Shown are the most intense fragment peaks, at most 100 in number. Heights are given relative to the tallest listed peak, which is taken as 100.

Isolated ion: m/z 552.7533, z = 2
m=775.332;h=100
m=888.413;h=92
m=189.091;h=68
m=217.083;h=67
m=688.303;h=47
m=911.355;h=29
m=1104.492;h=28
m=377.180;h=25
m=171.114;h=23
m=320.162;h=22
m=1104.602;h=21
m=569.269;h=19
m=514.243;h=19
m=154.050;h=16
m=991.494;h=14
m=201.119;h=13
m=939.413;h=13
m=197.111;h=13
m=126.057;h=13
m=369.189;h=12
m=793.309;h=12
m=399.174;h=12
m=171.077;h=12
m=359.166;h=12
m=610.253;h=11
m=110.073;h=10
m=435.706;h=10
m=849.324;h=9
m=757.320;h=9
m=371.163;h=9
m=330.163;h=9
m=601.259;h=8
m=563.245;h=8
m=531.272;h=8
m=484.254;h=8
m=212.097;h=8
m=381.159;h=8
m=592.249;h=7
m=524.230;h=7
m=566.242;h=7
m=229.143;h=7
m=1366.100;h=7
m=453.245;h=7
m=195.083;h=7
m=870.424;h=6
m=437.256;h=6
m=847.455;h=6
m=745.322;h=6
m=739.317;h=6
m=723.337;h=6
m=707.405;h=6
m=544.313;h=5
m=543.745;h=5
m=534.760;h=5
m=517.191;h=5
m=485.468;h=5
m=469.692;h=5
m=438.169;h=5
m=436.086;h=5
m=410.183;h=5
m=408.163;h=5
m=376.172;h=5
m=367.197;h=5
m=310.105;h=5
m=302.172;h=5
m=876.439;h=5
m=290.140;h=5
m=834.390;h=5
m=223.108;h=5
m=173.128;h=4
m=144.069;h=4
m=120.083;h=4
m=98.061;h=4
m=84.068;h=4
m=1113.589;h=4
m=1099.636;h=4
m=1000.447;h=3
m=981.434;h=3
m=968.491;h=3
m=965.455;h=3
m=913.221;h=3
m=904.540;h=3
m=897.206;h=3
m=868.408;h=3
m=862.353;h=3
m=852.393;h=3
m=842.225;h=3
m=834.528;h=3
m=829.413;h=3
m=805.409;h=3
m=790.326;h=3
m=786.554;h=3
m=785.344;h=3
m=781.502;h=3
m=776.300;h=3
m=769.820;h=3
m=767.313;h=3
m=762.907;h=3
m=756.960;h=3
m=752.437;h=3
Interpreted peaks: 110.07 [imm. H], 120.08 [imm. F], 217.08 [b(2)], 223.11 [y(2)], 302.17 [a(3)], 320.16 [y(3)], 330.16 [b(3)], 377.18 [y(4)], 435.71 [y(9)-H2O++], 514.24 [y(5)], 543.75 [prec-H2O++], 688.30 [y(7)], 757.32 [y(8)-H2O], 775.33 [y(8)], 785.34 [b(8)], 870.42 [y(9)-H2O], 888.41 [y(9)], 939.41 [b(10)], 1104.49 [prec]
Candidates:
* SELSSSHGPGF (confidence 0.99)
Modifications: none
Monoisotopic mass: 1103.4884 Da
Cleavages seen: 8 of 10
Residues whose order the peaks leave open: S1-E2

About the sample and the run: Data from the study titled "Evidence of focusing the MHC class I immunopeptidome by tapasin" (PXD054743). The sample derives from Homo sapiens. The sample: strain: LCL 721.220; material: B-lymphoblast cell line; genotype: HLA-B*44:05 with tapasin; extract: MHC class I immunoaffinity purified peptides, acid eluted; fraction: 2. The peptides under study were measured in the absence of a protease digestion step. MS/MS acquired on TripleTOF 5600.